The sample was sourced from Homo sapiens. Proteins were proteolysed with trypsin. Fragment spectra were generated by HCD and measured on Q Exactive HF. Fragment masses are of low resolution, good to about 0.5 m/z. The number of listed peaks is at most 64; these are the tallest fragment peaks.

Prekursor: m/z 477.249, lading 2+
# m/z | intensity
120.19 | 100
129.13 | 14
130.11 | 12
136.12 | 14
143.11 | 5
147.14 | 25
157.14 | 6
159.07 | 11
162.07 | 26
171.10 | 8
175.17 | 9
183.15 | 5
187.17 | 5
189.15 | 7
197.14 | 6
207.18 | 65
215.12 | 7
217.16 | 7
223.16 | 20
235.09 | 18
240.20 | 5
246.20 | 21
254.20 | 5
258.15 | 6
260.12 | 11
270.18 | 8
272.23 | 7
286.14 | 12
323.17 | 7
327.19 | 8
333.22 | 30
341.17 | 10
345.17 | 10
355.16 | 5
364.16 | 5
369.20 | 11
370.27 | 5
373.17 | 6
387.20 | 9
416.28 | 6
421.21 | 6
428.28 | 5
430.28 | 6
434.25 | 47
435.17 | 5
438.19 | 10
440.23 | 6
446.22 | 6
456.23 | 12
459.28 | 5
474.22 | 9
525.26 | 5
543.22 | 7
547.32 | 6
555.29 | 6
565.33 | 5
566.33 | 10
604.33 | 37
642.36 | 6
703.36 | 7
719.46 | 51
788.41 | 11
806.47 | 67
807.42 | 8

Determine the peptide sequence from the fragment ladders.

A precursor at m/z 477.249 with charge 2+ means a neutral mass of 952.483 Da.

y ladder, read from the C-terminal end, beginning with water plus a proton (19.018):
y1 147.14: +128.12 = K/Q
y2 246.20: +99.06 = V
y3 333.22: +87.02 = S
y4 434.25: +101.03 = T
y5 547.32: +113.07 = L/I
y6 604.33: +57.01 = G
y7 719.46: +115.13 = D
y8 806.47: +87.01 = S
From the last y ion to the intact peptide (MH+): 147.02 = F

The b ions, taken from the N-terminus, build up from a proton (1.007):
b2 235.09: +234.08 = maybe A + Y, or F + S, or H + P, or M(+15.99) + S; order not shown
b 807.42: +572.33 = unidentified residues
(MH+ - H2O) less the final b ion: 128.06 = K/Q

Assigned peptide FSDGITSVK, theoretical mass 952.487 Da. These steps cannot tell L from I or K from Q.

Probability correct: 99%
Fragment assignments: y1-H2O = 129.13 | y1 = 147.14 | a2 = 207.18 | b2-H2O = 217.16 | b2 = 235.09 | y2 = 246.20 | y3 = 333.22 | y4-H2O = 416.28 | y4 = 434.25 | y4+i = 435.17 | y5 = 547.32 | y6 = 604.33 | y7 = 719.46 | y8-H2O = 788.41 | y8 = 806.47 | b8 = 807.42